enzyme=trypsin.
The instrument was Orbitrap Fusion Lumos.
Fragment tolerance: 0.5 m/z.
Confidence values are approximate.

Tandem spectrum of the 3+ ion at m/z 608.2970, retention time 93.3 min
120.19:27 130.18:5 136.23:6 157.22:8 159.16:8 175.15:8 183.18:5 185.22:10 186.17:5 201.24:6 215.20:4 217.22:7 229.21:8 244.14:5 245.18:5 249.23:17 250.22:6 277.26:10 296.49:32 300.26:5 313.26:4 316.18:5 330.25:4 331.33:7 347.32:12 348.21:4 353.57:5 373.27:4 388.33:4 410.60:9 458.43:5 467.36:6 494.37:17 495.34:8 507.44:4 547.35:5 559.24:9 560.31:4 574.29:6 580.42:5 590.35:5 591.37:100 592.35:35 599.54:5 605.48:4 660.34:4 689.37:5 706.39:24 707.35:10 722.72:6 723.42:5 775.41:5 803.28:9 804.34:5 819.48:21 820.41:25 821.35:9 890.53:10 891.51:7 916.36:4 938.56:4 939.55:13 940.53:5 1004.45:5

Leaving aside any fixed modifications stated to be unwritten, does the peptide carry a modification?
None.

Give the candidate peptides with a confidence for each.
* WEDQFNLALDPFTAR, 0.99

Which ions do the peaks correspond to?
- 120.19: imm. F
- 157.22: y1-H2O
- 159.16: imm. W
- 175.15: y1
- 229.21: y2-NH3
- 296.49: y5 2+
- 316.18: b2
- 330.25: y3-NH3
- 347.32: y3
- 410.60: y7 2+
- 467.36: b7 2+
- 494.37: y4
- 559.24: b4
- 560.31: b4 isotope
- 591.37: y5
- 592.35: y5 isotope
- 706.39: y6
- 707.35: y6 isotope
- 803.28: b6-NH3
- 804.34: b6-NH3 isotope
- 819.48: y7
- 820.41: b6
- 821.35: b6 isotope
- 890.53: y8
- 891.51: y8 isotope
- 1004.45: b8

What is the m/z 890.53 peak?
Peak at m/z 890.53, assigned y8: the last 8 residues (ALDPFTAR), charge 1+.